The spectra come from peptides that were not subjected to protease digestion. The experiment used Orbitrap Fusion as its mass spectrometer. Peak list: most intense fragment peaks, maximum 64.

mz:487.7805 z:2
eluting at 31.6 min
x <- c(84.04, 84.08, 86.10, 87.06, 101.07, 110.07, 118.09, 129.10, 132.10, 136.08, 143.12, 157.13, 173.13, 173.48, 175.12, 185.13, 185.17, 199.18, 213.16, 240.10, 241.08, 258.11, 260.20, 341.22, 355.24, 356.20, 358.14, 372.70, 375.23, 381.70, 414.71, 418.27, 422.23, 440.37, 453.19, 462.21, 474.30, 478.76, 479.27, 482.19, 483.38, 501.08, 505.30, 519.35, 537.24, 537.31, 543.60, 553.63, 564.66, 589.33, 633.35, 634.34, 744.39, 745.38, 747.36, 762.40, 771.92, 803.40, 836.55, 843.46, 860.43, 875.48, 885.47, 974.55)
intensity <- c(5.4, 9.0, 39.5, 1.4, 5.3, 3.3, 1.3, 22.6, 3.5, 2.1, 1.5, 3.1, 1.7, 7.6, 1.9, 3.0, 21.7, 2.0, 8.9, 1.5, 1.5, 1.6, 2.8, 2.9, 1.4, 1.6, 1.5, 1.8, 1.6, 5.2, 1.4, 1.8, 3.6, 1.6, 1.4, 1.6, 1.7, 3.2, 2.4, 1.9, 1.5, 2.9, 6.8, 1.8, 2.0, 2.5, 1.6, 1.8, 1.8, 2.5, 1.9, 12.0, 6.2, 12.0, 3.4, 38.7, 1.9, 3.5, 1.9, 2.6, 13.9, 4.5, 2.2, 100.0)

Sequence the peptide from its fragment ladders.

The precursor sits at m/z 487.7805 with charge 2+, so the neutral mass is 973.546 Da.

Reading the y ions from the C-terminus, with water plus a proton (19.018) as the start:
y1 132.10: +113.08 = L/I
y2 260.20: +128.10 = K
y4 418.27: +158.07 = a gap that may be A + S, or G + T (this step gives no order)
y5 505.30: +87.03 = S
y6 634.34: +129.04 = E
y7 762.40: +128.06 = Q
y8 875.48: +113.08 = L/I
Between the last y ion and the whole peptide (MH+): 99.07 = V

From a start of one proton (1.007), the b ions read from the N-terminal end:
b2 213.16: +212.15 = a gap that may be L/I + V (this step gives no order)
b3 341.22: +128.06 = Q
b? 843.46: +502.24 = an unassigned stretch
What is left from the last b ion to MH+ less water: 113.08 = L/I

These singly charged ions give only part of the sequence: VLQES[158.07 Da]KL. Read L as L or I.

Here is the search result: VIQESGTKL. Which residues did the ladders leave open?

Gap 158.07 -> GT (158.069)
The whole peptide comes to 973.544 Da, against 973.546 measured.

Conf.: 0.99
Fragment ions: 132.10 [y1], 260.20 [y2], 418.27 [y4], 505.30 [y5], 634.34 [y6], 762.40 [y7], 381.70 [y7(2+)], 875.48 [y8], 213.16 [b2], 341.22 [b3], 843.46 [b8], 422.23 [b8(2+)], 744.39 [y7-H2O], 745.38 [y7-NH3], 372.70 [y7-H2O(2+)], 185.17 [a2], 479.27 [precursor-NH3(2+)], 974.55 [precursor], 240.10 [int. QE-H2O], 258.11 [int. QE], 84.04 [immonium E-H2O], 84.08 [immonium K-NH3], 86.10 [immonium L/I], 101.07 [immonium Q]